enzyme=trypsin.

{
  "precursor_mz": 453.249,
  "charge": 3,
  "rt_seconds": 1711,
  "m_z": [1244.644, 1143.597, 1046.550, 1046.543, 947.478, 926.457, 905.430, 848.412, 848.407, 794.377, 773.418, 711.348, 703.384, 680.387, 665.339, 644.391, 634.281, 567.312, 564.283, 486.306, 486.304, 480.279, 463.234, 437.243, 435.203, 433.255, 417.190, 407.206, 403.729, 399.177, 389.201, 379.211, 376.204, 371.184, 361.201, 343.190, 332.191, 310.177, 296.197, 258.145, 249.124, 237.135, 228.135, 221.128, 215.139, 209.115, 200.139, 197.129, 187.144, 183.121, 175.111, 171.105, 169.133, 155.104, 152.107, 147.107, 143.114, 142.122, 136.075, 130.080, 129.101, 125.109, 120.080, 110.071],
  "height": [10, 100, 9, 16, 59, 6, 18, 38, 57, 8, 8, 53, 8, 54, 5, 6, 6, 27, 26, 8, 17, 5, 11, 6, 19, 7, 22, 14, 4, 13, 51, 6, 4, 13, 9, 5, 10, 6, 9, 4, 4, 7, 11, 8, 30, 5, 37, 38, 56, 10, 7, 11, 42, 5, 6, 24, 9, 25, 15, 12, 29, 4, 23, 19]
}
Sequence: ITPVVHFTMGGAK
Conf.: firm
Modified residues: none | Monoisotopic mass: 1356.7224 Da | Bonds covered: 9 of 12 | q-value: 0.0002 | Measured neutral mass: 1356.725 Da | Residues whose order the peaks leave open: G10-K13
Peaks accounted for: imm(H) (110.071); imm(F) (120.080); y1-H2O (129.101); a2 (187.144); b2-H2O (197.129); y2-H2O (200.139); b2 (215.139); internal-FT-CO (221.128); internal-VH (237.135); internal-FT (249.124); y3-NH3 (258.145); internal-PVV (296.197); y4 (332.191); internal-PVVH (433.255); y5 (463.234); y6 (564.283); y7 (711.348); y8 (848.407); y9 (947.478); y10 (1046.543); y11 (1143.597); y12 (1244.644)